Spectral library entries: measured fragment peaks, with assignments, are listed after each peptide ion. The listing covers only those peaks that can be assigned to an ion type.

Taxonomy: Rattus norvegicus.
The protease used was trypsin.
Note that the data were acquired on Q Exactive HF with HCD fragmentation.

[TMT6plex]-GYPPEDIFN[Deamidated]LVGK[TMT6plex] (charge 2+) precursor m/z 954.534
120.08 17 immonium F
230.17 66 cleaved tag
287.19 21 b1
376.28 47 y1
422.26 29 a2
433.30 41 y2
450.26 100 b2
532.37 11 y3
645.45 32 y4
729.90 43 y11²⁺
760.48 10 y5
773.41 11 b5
888.43 26 b6
945.53 12 precursor-H2O²⁺
1020.64 17 y7
1263.63 23 b9
1458.81 42 y11
P(correct): 99%

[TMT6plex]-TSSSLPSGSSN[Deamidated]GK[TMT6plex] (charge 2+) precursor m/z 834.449
230.17 44 cleaved tag
331.22 22 b1
418.25 5 b2
433.30 100 y2
505.29 8 b3
548.32 10 y3
592.31 25 b4
635.35 5 y4
677.40 11 a5
705.40 52 b5
825.44 11 precursor-H2O²⁺
825.94 13 precursor-NH3²⁺
866.44 6 y7
963.50 51 y8
1163.61 7 y10
1235.60 35 b11
P(correct): 99%